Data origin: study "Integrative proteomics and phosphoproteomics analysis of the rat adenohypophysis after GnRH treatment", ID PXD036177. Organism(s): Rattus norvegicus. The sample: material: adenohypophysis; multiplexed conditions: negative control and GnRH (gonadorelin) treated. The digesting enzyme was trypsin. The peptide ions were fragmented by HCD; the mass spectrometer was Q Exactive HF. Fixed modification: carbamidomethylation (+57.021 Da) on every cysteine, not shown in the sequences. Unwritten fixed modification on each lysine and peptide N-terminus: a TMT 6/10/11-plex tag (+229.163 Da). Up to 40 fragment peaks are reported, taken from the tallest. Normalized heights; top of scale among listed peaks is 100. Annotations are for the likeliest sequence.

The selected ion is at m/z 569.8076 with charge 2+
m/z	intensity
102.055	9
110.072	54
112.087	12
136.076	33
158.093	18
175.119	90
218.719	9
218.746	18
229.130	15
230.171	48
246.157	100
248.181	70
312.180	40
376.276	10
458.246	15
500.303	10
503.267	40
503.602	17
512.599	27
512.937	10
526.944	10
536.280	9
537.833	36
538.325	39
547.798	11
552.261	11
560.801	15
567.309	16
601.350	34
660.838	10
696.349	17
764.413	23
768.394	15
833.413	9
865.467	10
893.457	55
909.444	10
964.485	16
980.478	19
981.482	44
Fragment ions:
* 102.06 = E immonium
* 112.09 = R-NH3 immonium
* 136.08 = Y immonium
* 158.09 = y1-NH3
* 175.12 = y1
* 229.13 = y2-NH3
* 230.17 = tag ion
* 246.16 = y2
* 500.30 = b3
* 560.80 = precursor-H2O^2
* 601.35 = b4
* 764.41 = b5
* 865.47 = a6
* 893.46 = b6
Interpretation: GVNTYEAR
How sure: very strong
Formula: C46[13C]4H80N13[15N]O16
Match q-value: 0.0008